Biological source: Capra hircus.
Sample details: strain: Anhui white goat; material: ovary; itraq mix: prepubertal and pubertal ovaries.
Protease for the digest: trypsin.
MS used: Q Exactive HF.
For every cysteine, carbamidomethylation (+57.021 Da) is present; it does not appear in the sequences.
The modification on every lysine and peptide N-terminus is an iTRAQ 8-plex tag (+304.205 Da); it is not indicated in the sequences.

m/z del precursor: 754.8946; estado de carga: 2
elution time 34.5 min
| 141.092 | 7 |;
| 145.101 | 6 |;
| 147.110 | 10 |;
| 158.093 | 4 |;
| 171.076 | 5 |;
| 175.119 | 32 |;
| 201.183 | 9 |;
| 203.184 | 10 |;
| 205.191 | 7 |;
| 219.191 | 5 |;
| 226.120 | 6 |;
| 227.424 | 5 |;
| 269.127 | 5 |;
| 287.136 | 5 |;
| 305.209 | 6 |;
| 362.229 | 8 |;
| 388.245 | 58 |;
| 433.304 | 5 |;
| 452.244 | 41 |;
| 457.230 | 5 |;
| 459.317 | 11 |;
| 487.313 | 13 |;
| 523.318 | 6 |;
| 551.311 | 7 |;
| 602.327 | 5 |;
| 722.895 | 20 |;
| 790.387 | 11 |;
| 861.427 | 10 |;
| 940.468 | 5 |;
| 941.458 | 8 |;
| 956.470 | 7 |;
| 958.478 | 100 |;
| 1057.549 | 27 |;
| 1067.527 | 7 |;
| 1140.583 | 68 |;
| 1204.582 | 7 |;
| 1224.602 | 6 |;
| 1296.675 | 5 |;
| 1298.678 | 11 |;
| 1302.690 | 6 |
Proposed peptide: M[+15.9949]VPAGMGAGLER [0.99]
PTMs: oxidation on M1
Theoretical neutral mass: 1507.7794 Da
Bond coverage: 6 of 11
What each peak is:
ion	m/z
y1-NH3	158.093
y1	175.119
int PAG	226.120
y2-NH3	287.136
b1	452.244
a2	523.318
b2	551.311
y6	602.327
prec-CH4SO^2	722.895
y8	790.387
y9	861.427
y10-H2O	940.468
y10-NH3	941.458
y10	958.478
y11	1057.549